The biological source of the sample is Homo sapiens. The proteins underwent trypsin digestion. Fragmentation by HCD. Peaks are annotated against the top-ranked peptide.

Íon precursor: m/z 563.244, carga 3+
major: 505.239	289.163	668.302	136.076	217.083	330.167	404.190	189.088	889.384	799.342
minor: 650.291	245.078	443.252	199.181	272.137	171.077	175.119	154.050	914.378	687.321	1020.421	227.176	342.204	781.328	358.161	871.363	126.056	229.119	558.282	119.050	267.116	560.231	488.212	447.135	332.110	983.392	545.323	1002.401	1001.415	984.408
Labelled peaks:
175.119 → y1
289.163 → y2
404.190 → y3
505.239 → y4
668.302 → y5
799.342 → y6
914.378 → y7
217.083 → b2
330.167 → b3
443.252 → b4
558.282 → b5
687.321 → b6
889.384 → b8
1020.421 → b9
272.137 → y2-NH3
488.212 → y4-NH3
650.291 → y5-H2O
781.328 → y6-H2O
983.392 → y8-H2O
189.088 → a2
199.181 → internal IL-CO
227.176 → internal IL
229.119 → internal LD
245.078 → internal DE
332.110 → internal DES
342.204 → internal ILD
358.161 → internal LDE
447.135 → internal DESD
136.076 → imm Y
Leading candidate: SEILDESDMYTDNR
Conf.: very strong
Explained intensity: 91%
Cleavages seen: 12 of 13
From protein: Metal transporter CNNM4 (CNNM4, Q6P4Q7)
Species: Homo sapiens
Observed mass: 1686.710 Da
Order not shown by the fragments: S1-E2